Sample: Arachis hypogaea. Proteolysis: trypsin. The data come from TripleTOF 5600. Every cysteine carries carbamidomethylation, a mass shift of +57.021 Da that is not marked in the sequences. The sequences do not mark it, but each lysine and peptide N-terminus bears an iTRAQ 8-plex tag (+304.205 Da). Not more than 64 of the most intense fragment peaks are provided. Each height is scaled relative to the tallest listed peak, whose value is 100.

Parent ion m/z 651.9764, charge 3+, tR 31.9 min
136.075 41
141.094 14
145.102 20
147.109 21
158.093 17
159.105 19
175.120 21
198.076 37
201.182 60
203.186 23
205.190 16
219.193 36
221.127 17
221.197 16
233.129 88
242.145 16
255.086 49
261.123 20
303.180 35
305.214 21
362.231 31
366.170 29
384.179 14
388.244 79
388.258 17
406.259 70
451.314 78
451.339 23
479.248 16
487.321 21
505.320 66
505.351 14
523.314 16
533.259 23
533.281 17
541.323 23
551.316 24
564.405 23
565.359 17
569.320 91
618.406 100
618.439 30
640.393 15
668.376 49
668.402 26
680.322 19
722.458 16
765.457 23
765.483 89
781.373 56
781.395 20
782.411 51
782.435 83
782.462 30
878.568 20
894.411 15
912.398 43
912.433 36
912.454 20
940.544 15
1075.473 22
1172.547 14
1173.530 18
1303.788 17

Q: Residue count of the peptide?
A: 14 residues long.

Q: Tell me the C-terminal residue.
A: That is arginine (R).

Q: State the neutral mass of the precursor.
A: 1952.907 Da, where the mass equals 3 times (m/z − 1.00728).

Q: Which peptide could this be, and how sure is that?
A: TYVNPYMTFTEAGR
Assignment confidence: 99%

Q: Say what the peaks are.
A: 136.075 (immonium Y); 158.093 (y1-NH3); 175.120 (y1); 303.180 (y3); 305.214 (tag ion); 406.259 (b1); 533.259 (y5); 541.323 (a2); 551.316 (b2-H2O); 569.320 (b2); 640.393 (a3); 668.402 (b3); 781.395 (y7); 782.435 (b4); 894.411 (y8-H2O); 912.433 (y8); 1075.473 (y9); 1172.547 (y10)

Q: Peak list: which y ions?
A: y1, y3, y5, y7, y8, y9 and y10.

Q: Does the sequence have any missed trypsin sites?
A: Zero.

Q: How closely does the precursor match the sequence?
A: The deviation from the calculated m/z of 651.9942 is -27.4 ppm.